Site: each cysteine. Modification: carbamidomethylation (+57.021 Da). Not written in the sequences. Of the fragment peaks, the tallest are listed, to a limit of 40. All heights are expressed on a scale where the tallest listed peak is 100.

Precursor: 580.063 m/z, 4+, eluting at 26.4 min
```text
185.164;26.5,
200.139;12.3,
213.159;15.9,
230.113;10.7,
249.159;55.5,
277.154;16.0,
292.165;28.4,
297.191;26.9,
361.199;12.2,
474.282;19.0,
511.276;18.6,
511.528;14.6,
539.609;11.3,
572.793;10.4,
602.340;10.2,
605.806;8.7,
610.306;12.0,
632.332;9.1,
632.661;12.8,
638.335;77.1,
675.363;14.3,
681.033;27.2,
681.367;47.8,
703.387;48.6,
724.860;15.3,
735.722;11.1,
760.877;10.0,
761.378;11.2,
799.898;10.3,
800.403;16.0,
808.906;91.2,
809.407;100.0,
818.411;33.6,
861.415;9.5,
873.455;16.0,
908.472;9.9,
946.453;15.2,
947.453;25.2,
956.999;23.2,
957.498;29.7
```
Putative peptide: IYKPAKPATQSGEKN[+0.9840]TQLWR
Estimated probability: 98%
Also possible: nothing close
Modifications: deamidation on N15; Chemical formula: C104H165N29O31; Theoretical neutral mass: 2316.2226 Da; Matched intensity: 76%; Bond coverage: 11 of 19; Protein: NADH dehydrogenase [ubiquinone] iron-sulfur protein 4, mitochondrial (CTHT_0039340, G0S3Y7); Position in protein: 109-128; Protein's organism: Chaetomium thermophilum; Neutral mass: 2316.223 Da; Order taken from the database: I1-Y2, A5-K6, P7-A8, T9-Q10, S11-K14, W19-R20
Peaks accounted for:
* 809.407 = y14++ isotope
* 808.906 = y14++
* 638.335 = y17+++
* 249.159 = a2
* 703.387 = y5
* 681.367 = y18+++ isotope
* 818.411 = y6
* 957.498 = y17++ isotope
* 292.165 = internal YK
* 681.033 = y18+++
* 297.191 = internal KPA
* 956.999 = y17++
* 474.282 = y3
* 800.403 = y6-H2O
* 277.154 = b2
* 724.860 = y12++
* 200.139 = internal AK
* 361.199 = y2
* 610.306 = y10++
* 539.609 = y14+++
* 230.113 = internal TQ
* 799.898 = y14-H2O++
* 602.340 = y4
* 908.472 = y16++

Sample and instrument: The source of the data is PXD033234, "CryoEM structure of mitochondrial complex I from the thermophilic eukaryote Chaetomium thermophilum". Sampled organism(s): Thermochaetoides thermophila. Conditions of this sample: material: purified mitochondrial complex I. Peptides were generated by digestion with trypsin. Instrument and fragmentation method: Orbitrap Fusion Lumos, HCD.